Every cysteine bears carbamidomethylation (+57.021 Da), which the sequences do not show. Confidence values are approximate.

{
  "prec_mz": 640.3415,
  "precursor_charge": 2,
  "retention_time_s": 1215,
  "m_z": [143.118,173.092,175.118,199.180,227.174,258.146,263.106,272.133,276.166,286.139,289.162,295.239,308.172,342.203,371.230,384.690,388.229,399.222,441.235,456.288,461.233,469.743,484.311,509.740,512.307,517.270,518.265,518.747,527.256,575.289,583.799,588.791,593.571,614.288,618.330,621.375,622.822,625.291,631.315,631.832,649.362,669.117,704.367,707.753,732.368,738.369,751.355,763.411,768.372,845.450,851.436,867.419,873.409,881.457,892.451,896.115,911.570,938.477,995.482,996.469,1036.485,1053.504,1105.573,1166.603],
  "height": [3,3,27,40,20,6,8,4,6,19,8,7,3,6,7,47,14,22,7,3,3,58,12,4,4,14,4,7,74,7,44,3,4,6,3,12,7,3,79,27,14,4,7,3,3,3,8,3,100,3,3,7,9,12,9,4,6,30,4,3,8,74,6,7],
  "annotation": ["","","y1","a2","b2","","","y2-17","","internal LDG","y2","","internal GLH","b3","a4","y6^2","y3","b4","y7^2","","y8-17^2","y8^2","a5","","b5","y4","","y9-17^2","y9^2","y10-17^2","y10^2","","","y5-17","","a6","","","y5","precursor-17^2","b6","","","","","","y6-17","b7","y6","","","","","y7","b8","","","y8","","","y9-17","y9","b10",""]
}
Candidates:
- LLDGLHNEVNR (99%)
Modifications: none
Elemental formula: C54H90N18O18
Theoretical neutral mass: 1278.6680 Da
Error: +0.3 ppm
Matched intensity: 86%
Backbone bonds with an ion: 10 of 10
Neutral mass: 1278.668 Da
Residues the ladder does not order: none

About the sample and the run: The sample is from Homo sapiens. Protein amino groups acetylated, ubiquitin removed by USP2 catalytic core, freed lysine amines chemically tagged; ubiquitinated peptides isolated by COFRADIC fractionation; LC-MS/MS on Q Exactive. Experimental condition: run type: fraction series; strain: Jurkat; material: cell lysate; extract: ubiquitinated peptides (COFRADIC enrichment); method: Q Exactive. Fragmentation type: HCD.